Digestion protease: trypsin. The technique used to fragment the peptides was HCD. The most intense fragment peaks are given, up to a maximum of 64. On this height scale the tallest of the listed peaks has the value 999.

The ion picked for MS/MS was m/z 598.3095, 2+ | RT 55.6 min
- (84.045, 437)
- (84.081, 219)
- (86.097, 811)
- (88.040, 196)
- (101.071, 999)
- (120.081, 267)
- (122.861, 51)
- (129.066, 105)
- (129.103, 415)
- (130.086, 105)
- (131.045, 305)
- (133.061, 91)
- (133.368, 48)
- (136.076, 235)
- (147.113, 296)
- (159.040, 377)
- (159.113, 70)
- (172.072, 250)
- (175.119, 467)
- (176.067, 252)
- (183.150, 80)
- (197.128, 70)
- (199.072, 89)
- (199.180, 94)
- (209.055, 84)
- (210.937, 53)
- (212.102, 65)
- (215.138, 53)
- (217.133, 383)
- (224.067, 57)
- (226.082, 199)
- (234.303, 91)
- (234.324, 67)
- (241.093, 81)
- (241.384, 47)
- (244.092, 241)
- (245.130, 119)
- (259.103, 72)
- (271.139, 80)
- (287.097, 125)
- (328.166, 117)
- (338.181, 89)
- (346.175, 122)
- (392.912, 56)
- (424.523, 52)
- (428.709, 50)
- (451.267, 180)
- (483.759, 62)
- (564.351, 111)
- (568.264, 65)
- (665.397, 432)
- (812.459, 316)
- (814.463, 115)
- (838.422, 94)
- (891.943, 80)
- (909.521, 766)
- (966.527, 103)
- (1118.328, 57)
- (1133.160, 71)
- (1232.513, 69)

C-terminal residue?
Arginine (R)

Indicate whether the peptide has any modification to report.
Yes. Modification list: carbamylation on the N-terminus.

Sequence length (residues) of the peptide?
Residue count: 9.

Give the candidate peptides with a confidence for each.
- (+43.01)-DQPFTILYR (prob. 0.99)

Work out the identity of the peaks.
| m/z | ion |
|---|---|
| 84.045 | imm. Q-NH3 |
| 86.097 | imm. L/I |
| 88.040 | imm. D |
| 101.071 | imm. Q |
| 120.081 | imm. F |
| 131.045 | a1 |
| 136.076 | imm. Y |
| 159.040 | b1 |
| 175.119 | y1 |
| 197.128 | int TI-H2O |
| 215.138 | int TI |
| 217.133 | int PF-CO |
| 245.130 | int PF |
| 259.103 | a2 |
| 287.097 | b2 |
| 328.166 | int PFT-H2O |
| 338.181 | y2 |
| 346.175 | int PFT |
| 451.267 | y3 |
| 564.351 | y4 |
| 665.397 | y5 |
| 812.459 | y6 |
| 909.521 | y7 |

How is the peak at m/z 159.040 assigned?
At m/z 159.040 the ion is b1, which denotes the first residue (D), charge 1+.

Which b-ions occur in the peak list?
b1 and b2.

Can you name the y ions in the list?
y1, y2, y3, y4, y5, y6 and y7.

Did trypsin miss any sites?
Zero.